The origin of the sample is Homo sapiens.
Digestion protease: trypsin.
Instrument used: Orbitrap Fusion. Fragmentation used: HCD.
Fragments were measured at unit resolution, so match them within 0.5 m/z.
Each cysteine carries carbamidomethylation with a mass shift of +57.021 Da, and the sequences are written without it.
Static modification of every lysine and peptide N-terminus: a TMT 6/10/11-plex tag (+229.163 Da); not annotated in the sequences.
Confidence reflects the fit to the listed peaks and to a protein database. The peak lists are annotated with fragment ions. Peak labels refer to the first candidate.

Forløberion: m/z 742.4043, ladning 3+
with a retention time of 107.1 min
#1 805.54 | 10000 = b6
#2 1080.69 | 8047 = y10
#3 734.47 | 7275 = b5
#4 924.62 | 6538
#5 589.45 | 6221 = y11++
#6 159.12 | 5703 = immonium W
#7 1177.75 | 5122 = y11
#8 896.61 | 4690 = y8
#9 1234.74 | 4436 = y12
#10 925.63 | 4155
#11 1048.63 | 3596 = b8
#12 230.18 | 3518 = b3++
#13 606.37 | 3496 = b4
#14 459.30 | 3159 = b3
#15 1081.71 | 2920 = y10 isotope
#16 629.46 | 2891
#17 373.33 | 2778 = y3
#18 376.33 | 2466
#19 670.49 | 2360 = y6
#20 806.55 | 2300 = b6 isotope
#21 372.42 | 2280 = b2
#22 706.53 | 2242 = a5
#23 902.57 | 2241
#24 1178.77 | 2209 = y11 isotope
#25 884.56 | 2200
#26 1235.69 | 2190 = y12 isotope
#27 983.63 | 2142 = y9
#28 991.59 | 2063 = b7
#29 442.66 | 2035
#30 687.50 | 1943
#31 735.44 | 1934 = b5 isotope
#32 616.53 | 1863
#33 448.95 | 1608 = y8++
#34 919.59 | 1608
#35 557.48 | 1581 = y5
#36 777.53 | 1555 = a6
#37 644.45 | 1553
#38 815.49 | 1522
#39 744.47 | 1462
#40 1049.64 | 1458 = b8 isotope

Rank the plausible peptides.
AASFQAWGPPSPELLAPTR
Assignment confidence: very high

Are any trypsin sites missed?
There are none.

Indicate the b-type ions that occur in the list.
b2, b3, b4, b5, b6, b7 and b8.

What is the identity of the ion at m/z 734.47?
It is b5 at m/z 734.47: the first 5 residues (AASFQ), charge 1+.